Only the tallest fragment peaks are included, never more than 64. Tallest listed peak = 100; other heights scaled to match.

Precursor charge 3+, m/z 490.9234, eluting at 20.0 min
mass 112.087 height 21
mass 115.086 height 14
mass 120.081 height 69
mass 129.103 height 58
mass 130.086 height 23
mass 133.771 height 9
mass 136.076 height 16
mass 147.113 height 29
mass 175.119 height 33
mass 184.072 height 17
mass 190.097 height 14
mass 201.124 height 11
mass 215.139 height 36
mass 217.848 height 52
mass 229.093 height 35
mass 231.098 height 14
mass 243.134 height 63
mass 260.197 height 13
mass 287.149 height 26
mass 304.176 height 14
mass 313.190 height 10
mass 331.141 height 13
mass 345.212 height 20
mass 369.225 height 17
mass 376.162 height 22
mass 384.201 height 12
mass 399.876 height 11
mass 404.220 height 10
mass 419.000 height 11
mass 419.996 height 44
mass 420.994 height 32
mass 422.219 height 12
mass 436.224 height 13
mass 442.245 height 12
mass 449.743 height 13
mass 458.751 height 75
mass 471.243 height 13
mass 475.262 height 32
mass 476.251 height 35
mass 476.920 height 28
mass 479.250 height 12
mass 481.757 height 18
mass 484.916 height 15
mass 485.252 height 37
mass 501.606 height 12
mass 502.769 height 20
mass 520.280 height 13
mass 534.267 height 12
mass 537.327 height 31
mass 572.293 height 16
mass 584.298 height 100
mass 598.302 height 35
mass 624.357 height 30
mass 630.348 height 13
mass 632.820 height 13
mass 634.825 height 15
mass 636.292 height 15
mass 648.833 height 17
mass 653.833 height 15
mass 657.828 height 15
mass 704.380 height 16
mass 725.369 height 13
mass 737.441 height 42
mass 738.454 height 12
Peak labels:
- y1 +R, 175.12
- y3 +QT, 404.22
- y4 +A, 475.26
- y6 +TQ, 704.38
- y9^2 +SGR, 502.77
- y10^2 +Y, 584.30
- b2 +FR, 304.18
- b6^2, 384.20
- b9^2 +TQA, 534.27
- b10^2 +Q, 598.30
- b11^2 +T, 648.83
- y7-17^2, 422.22
- y11-17^2, 653.83
- b2-17, 287.15
- prec-18^3, 484.92
- prec-17^3, 485.25
- Imm-R-17, 112.09
- Imm-F, 120.08
- Imm-Y, 136.08
Top candidate: FRYSGRTQAQTR - confident
Theoretical neutral mass: 1469.7488 Da | Explained intensity: 33% | Backbone bonds with an ion: 7 of 11

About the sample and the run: The sample was taken from Mus musculus. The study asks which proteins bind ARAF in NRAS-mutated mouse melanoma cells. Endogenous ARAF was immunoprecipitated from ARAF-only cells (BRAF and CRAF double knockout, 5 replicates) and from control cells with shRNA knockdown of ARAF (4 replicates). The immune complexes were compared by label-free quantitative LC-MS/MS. Sample conditions: strain: NRAS-mutated mouse melanoma cells; material: cultured melanoma cells; medium: HAM F-12 with 10% fetal bovine serum; extract: anti-ARAF immunoprecipitation, on-bead tryptic digest. The digesting enzyme was trypsin. Fragmentation: HCD; instrument: Q Exactive HF-X.